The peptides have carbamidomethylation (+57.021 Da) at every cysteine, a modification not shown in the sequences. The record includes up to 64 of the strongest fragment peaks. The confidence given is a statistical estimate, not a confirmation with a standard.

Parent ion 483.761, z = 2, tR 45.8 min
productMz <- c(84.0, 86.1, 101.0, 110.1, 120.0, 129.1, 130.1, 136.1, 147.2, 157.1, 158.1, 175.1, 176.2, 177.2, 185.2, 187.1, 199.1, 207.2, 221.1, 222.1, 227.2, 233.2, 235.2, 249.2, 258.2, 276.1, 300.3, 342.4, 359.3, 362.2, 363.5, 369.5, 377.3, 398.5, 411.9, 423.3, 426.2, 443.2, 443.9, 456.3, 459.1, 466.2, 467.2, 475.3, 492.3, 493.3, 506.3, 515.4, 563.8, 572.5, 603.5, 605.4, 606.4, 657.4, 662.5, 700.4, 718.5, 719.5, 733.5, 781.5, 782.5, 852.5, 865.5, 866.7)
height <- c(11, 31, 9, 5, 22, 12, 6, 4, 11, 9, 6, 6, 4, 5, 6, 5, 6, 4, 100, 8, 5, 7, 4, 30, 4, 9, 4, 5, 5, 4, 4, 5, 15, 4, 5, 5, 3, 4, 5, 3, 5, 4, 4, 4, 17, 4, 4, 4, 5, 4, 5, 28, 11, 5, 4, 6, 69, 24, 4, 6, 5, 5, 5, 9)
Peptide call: TFLLDTEK
Confidence: 99%
From protein: Uncharacterized protein (TGME49_226290, S8GFA6)
Species: Toxoplasma gondii
Order not fixed by the main ion series: none
Ion assignments: 147.2 is y1; 276.1 is y2; 377.3 is y3; 492.3 is y4; 605.4 is y5; 718.5 is y6; 865.5 is y7; 249.2 is b2; 362.2 is b3; 129.1 is y1-H2O; 258.2 is y2-H2O; 359.3 is y3-H2O; 700.4 is y6-H2O; 221.1 is a2; 86.1 is Imm-L/I; 120.0 is Imm-F; 493.3 is y4 isotope; 606.4 is y5 isotope; 719.5 is y6 isotope

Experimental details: Species sampled: Toxoplasma gondii. Cleavage enzyme: trypsin. The spectra were recorded on Orbitrap Eclipse. Fragment m/z values are accurate only to about 0.5.